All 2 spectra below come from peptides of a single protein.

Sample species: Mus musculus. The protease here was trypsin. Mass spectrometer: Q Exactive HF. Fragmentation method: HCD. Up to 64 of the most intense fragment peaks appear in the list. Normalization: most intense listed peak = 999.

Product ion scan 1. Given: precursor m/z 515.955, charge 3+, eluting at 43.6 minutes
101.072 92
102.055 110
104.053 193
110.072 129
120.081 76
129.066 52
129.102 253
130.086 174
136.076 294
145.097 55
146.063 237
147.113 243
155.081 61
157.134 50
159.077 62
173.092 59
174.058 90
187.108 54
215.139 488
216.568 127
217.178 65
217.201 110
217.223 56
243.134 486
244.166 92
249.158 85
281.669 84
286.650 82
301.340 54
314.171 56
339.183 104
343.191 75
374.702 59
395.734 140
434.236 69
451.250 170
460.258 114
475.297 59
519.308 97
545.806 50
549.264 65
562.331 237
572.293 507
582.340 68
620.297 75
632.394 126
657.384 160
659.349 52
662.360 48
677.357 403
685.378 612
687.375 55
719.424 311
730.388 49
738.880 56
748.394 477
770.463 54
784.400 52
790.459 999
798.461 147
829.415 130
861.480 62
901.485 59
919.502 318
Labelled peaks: {"Q immonium": 101.072, "y1-H2O+": 129.102, "y1-NH3+": 130.086, "y1+": 147.113, "y5++": 281.669, "b4++": 286.650, "y6++": 339.183, "b2+": 343.191, "y7++": 374.702, "y4+": 475.297, "y5+": 562.331, "b4+": 572.293, "a5+": 657.384, "y6-H2O+": 659.349, "y6+": 677.357, "b5+": 685.378, "y7-H2O+": 730.388, "y7+": 748.394, "a6+": 770.463, "b6+": 798.461, "y8+": 861.480}
Putative peptide: RWTQLLAN[Deamidated]SATRK, 99%

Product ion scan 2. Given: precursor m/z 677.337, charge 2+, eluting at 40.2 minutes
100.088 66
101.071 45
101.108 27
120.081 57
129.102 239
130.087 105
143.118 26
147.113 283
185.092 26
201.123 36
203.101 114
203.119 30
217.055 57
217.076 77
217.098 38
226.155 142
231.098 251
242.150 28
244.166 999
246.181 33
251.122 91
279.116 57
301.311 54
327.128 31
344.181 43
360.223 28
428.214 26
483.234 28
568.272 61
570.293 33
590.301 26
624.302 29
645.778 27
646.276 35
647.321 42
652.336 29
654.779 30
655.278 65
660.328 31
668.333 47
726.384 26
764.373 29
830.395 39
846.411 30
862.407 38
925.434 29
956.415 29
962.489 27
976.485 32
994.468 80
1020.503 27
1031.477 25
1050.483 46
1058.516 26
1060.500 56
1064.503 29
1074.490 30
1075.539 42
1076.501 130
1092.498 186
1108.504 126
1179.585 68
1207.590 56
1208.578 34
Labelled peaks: {"K immonium": 101.108, "F immonium": 120.081, "y1-H2O+": 129.102, "y1-NH3+": 130.087, "y1+": 147.113, "y2+": 246.181, "a2+": 251.122, "b2+": 279.116, "y3+": 360.223, "parent-H2O++": 668.333, "b6+": 764.373, "y8+": 962.489, "b8+": 994.468, "b9+": 1108.504, "a10+": 1179.585, "b10+": 1207.590}
Putative peptide: FMISRETENVK, 90%

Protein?
Spectrin alpha chain, non-erythrocytic 1 (Sptan1, P16546).